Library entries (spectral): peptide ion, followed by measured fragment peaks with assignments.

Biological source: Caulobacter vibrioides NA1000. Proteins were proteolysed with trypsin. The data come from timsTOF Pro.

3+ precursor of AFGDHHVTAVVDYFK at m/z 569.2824
275.122 40
283.141 24
294.180 43 y2+
310.105 81
310.113 58 internal GDH
347.158 27
359.667 23
369.192 23
382.680 53 b7++
388.679 21
397.672 40
410.112 20
410.703 33
415.208 22
419.187 46
425.206 24
429.186 20
433.211 23
447.172 66 internal GDHH
458.250 78
459.733 25
468.720 43 b9++
477.233 30 internal VVDY
491.196 20
496.874 30
504.698 21
516.252 70
518.257 21 b10++
524.270 21
536.619 21
545.607 25 y14+++
546.239 46
572.273 82 y4+
574.278 34
575.319 25
589.820 47 y10++
594.240 38
608.234 25
609.371 35
616.291 23 b12-H2O++
616.778 26
618.313 31
623.320 26
655.334 22
658.348 58 y11++
659.846 27
665.275 93 b6+
671.343 69 y5+
672.332 100
683.379 33
704.867 21
722.385 21
736.533 24
744.356 31 y13++
744.869 21
764.344 23 b7+
791.360 41
817.916 46 y14++
841.446 31 y7+
865.468 36
885.398 26
898.484 21
942.491 34 y8+
1040.556 65
Estimated confidence: 99%

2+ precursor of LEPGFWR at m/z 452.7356
203.084 2
215.139 5 a2+
227.077 2
228.114 3
234.128 3
239.144 2
245.089 3
262.120 3
281.125 4
296.932 3
302.153 3
302.189 2
307.056 2
312.152 2
331.673 3 y5++
334.158 2 internal FW
342.169 3
344.167 6
358.149 2
361.198 7 y2+
364.724 2
368.134 2
368.195 2
369.147 2
394.558 2
402.244 9
408.187 2
424.756 2
428.199 2
442.186 3
442.249 2
443.246 4
444.233 2
445.225 2
459.266 34
490.266 3
505.253 2
506.250 4
508.268 12 y3+
512.240 2
514.267 2
530.288 2
531.244 2
540.187 2
548.259 3 y4-NH3+
557.299 2
562.218 3
565.288 54 y4+
611.284 2
613.310 5
621.293 2
625.306 2
628.288 2
628.331 2
629.320 2
645.322 10
645.346 38
662.340 100 y5+
725.334 2
742.366 21
759.386 19
759.435 2
773.383 5
890.428 2
Estimated confidence: 95%

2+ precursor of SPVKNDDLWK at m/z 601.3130
216.112 2
256.162 4 a3+
256.170 2
263.067 3
305.131 3
314.167 6
349.214 2
355.200 3
361.188 2
365.187 2
397.110 2
399.718 3
401.210 5
410.165 3
412.258 2 b4+
429.652 3
431.194 2
433.139 2
436.689 3
446.277 9 y3+
450.258 2
455.201 2
458.190 3 internal NDDL
472.230 3
475.258 3
508.287 3 b5-H2O+
517.169 2
525.264 3
533.268 3
552.308 2
561.302 2 y4+
574.296 5
583.794 3
586.319 3
586.806 5
592.312 2 precursor-H2O++
592.809 12 precursor-NH3++
598.351 2
606.300 3
640.282 4
675.378 7
692.377 6
746.410 9
756.352 13 b7+
769.321 4
773.347 2 y6-NH3+
789.429 6
790.367 7 y6+
816.466 2
842.440 3
854.370 2
869.448 9 b8+
875.463 11
918.464 13 y7+
946.502 5
961.522 3
971.496 2
1017.517 6
1017.524 14 y8+
1018.558 5
1045.531 2
1055.510 7 b9+
1114.583 18 y9+
1201.625 100 precursor+
Estimated confidence: 99%

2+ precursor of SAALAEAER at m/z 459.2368
223.159 10
252.105 9
262.135 14
279.140 14 y5-H2O++
298.057 13
309.170 19
327.203 19 internal AALA
330.143 10
345.178 13
362.106 9
367.190 13
369.268 11
375.173 18
375.194 22 y3+
387.264 18
387.275 13
397.262 8
400.234 12
408.191 17
418.250 9
421.710 11
431.196 8
433.178 11
450.732 12 precursor-NH3++
451.234 22
461.271 26
462.229 9
462.242 9
463.244 12
471.212 8
471.260 9
480.243 12
482.799 11
491.245 14
495.212 10
498.308 10
504.211 10
504.225 11
504.247 20 y4+
506.147 8
522.270 16
525.278 14
530.339 11
531.336 24
532.212 32
533.261 9
541.222 8
544.288 15
551.263 10
551.337 12
555.301 9
575.282 62 y5+
599.281 10
603.278 33
628.248 13
631.278 18
644.356 20
672.258 10
688.359 36 y6+
702.385 8
703.392 11
716.388 10
759.402 60 y7+
918.474 100
Estimated confidence: 99%

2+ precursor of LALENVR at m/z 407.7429
199.067 1
226.079 1
239.149 1
243.132 1 internal LE
257.159 1 y2-NH3+
274.185 4 y2+
282.214 1
294.139 1
323.108 1
325.150 1
326.182 2
343.133 1
344.166 2
354.178 5
357.171 7
357.179 7 internal LEN
368.216 1
371.203 13 y3-NH3+
383.198 1
388.229 20 y3+
399.205 1
428.208 3
428.243 1
428.254 2
456.243 2 internal LENV
465.208 2
475.248 2
499.265 7 y4-H2O+
499.285 2
501.244 2
517.272 53 y4+
518.250 1
527.258 2
528.241 1
578.298 1
588.332 1
613.336 6
630.356 100 y5+
630.401 2
683.377 4 y6-H2O+
700.343 5
701.394 81 y6+
Estimated confidence: 90%
Alternative assignments: IALENVR (prob. 5%)